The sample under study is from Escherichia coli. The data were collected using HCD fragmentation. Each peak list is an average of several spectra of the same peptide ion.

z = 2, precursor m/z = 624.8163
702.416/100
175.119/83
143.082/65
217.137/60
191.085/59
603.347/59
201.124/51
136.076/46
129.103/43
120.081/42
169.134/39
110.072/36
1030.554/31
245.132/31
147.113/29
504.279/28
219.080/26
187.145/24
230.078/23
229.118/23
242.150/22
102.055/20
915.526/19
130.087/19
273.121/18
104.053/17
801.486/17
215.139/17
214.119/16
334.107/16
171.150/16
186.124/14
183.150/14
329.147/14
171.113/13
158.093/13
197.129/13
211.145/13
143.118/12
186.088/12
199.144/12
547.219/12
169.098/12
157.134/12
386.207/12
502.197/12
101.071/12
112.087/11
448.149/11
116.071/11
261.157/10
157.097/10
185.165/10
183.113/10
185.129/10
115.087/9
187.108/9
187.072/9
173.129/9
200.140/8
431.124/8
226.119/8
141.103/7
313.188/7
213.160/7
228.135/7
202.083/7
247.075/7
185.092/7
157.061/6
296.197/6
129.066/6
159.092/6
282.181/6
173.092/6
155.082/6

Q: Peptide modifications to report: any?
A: No, there is none to report.

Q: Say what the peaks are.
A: 175.119 y1; 504.279 y4; 603.347 y5; 702.416 y6; 801.486 y7; 915.526 y8; 1030.554 y9; 219.080 b2; 334.107 b3; 448.149 b4; 547.219 b5; 158.093 y1-NH3; 273.121 y2-NH3; 386.207 y3-NH3; 431.124 b4-NH3; 191.085 a2; 313.188 int NVV; 329.147 int DNV; 104.053 imm M; 112.087 imm R-NH3

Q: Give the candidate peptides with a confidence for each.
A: SMDNVVVTLDR
Confidence: 99%